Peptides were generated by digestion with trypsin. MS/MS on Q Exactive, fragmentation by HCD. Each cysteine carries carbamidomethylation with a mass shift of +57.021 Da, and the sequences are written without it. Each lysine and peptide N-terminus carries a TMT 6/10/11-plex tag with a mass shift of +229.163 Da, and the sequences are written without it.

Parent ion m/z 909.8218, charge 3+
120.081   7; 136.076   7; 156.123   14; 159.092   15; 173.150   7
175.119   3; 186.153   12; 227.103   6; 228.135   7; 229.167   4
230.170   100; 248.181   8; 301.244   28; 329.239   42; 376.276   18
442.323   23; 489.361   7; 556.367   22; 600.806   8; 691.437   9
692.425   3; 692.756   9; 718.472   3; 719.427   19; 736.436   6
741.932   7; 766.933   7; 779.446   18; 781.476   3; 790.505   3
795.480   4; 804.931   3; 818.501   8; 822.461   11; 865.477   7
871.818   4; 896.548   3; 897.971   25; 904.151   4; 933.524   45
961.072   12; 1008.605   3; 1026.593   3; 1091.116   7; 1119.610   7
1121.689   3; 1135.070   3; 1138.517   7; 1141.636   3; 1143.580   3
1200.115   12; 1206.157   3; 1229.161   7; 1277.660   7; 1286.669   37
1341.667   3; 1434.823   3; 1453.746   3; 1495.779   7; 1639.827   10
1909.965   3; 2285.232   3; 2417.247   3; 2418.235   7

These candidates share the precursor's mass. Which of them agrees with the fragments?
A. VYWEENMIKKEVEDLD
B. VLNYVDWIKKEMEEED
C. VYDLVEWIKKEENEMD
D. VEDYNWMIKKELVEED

The answer is B. Counting the matched b and y ions gives 2 for A, 15 for B, 2 for C and 2 for D.

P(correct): 0.99
Labelled peaks: 136.076 is immonium Y; 159.092 is immonium W; 228.135 is int. LN; 230.170 is whole tag; 301.244 is a1; 329.239 is b1; 442.323 is b2; 556.367 is b3; 691.437 is a4; 719.427 is b4; 790.505 is a5; 795.480 is b9^2; 804.931 is y9^2; 818.501 is b5; 897.971 is y10^2; 904.151 is prec-NH3^3; 933.524 is b6; 1119.610 is b7; 1135.070 is y14-NH3^2; 1138.517 is y7; 1143.580 is y14^2; 1200.115 is y15^2; 1495.779 is y8; 1909.965 is y11